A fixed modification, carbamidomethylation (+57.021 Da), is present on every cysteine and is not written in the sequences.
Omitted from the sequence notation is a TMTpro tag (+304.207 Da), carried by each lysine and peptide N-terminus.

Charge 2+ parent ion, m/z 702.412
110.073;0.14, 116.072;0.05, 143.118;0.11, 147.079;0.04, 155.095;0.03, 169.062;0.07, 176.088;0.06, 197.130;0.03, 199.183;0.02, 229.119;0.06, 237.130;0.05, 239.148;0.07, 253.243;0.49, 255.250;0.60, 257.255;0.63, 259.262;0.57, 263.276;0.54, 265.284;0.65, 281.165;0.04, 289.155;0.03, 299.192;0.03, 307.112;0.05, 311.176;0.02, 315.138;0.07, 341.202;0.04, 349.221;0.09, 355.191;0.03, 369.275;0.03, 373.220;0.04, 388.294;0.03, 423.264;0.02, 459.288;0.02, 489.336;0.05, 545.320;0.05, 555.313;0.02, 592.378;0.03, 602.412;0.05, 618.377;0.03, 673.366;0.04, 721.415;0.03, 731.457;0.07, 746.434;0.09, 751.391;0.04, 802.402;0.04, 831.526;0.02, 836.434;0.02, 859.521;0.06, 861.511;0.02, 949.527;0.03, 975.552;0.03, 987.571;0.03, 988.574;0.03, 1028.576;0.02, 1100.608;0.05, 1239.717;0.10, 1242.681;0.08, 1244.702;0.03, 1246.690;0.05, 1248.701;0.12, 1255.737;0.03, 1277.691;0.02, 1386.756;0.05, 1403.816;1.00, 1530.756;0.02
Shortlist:
#1 ALIEQIEQR (very likely)
#2 LAELQEQLR (long shot)
Different peptides fit this precursor.
PTMs: only the fixed ones; Chemical formula: C55[13C]7H107N15[15N]2O19; Intensity explained: 19%; Bonds covered: 5 of 8; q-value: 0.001; Precursor neutral mass: 1402.809 Da; Order not fixed by the main ion series: I6-R9
Ion assignments (first sequence): [(673.366, "y5"), (802.402, "y6"), (1028.576, "y8"), (489.336, "b2"), (602.412, "b3"), (731.457, "b4"), (859.521, "b5"), (831.526, "a5"), (1403.816, "precursor")]

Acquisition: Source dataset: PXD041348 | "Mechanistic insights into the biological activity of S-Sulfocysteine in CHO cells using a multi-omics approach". Taxon: Cricetulus griseus. Sample conditions: run type: fraction series; strain: CHO-K1 GS; material: cells; extract: tryptic peptides, high pH reversed-phase fraction; fraction: fraction 2. The proteins were cleaved with trypsin. For these measurements the instrument was timsTOF Pro.